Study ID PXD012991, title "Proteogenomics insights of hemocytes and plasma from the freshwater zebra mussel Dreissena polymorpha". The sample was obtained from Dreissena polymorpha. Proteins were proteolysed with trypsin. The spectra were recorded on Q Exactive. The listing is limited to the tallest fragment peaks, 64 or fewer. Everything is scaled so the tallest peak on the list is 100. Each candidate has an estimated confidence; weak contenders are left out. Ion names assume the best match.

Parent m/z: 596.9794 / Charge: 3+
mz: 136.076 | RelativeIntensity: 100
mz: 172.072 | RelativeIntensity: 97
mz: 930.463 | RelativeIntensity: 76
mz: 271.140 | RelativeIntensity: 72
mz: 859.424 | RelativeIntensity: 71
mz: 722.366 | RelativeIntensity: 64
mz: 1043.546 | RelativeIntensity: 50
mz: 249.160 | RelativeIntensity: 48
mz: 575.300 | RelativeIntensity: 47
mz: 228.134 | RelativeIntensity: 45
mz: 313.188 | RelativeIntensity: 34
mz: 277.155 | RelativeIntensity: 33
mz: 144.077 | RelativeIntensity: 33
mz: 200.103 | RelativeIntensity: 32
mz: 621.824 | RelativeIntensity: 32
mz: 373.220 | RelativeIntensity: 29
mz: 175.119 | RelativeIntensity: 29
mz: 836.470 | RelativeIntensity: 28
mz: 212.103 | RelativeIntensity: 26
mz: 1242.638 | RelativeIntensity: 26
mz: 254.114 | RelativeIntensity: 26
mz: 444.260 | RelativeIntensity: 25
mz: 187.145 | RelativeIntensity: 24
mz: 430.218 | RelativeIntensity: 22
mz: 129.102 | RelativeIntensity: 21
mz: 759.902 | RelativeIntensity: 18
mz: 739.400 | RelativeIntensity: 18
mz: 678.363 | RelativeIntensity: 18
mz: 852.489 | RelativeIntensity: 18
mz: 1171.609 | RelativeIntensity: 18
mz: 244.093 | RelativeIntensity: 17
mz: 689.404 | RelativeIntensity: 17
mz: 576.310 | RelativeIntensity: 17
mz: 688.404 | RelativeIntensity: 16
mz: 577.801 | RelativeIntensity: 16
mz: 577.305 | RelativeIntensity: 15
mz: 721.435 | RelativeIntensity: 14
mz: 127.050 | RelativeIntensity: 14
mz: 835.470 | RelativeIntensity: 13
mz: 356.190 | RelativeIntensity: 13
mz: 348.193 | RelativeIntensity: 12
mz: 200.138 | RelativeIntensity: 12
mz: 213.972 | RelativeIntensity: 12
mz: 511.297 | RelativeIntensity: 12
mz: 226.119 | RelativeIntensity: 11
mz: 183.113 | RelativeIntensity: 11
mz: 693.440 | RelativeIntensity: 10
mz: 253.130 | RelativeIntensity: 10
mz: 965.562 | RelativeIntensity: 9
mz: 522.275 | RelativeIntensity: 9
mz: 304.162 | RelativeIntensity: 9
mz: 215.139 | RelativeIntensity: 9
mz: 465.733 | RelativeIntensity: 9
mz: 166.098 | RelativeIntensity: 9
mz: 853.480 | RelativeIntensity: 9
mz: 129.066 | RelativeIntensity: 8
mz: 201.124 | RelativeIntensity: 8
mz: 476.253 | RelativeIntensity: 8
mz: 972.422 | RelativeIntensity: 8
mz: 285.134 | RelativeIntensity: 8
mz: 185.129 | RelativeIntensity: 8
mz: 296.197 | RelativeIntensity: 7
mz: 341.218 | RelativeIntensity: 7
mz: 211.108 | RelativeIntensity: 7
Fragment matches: 136.076 = Y immonium, 172.072 = b2, 930.463 = y8, 271.140 = b3, 859.424 = y7, 722.366 = y6, 1043.546 = y9, 249.160 = int YL-CO, 575.300 = y5, 313.188 = int LAQ, 277.155 = int YL, 144.077 = a2, 200.103 = int AQ, 621.824 = y11²⁺, 373.220 = y3, 175.119 = y1, 1242.638 = y11, 254.114 = b3-NH3, 444.260 = y4, 430.218 = y7²⁺, 759.902 = y13²⁺, 678.363 = y12²⁺, 1171.609 = y10, 577.801 = y10-NH3²⁺, 577.305 = y10-H2O²⁺, 356.190 = y3-NH3, 348.193 = int YLA, 253.130 = b3-H2O, 522.275 = y9²⁺, 465.733 = y8²⁺, 476.253 = int YLAQ, 285.134 = int HF, 185.129 = int LA
Possible peptides:
#1 NGVYLAQLAHFMAPTR - 99%
Mods: none; Calculated monoisotopic mass: 1787.9141 Da; Error: +1.3 ppm; Share of listed intensity explained: 71%; Backbone bonds with an ion: 13 of 15; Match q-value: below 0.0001; Protein's organism: Dreissena polymorpha; Precursor neutral mass: 1787.916 Da
Probable second peptide in the scan: LNILSTFSVAK/2 at m/z 596.85, with 228.134 = b2, 341.218 = b3, 739.400 = y7, 852.489 = y8, 965.562 = y9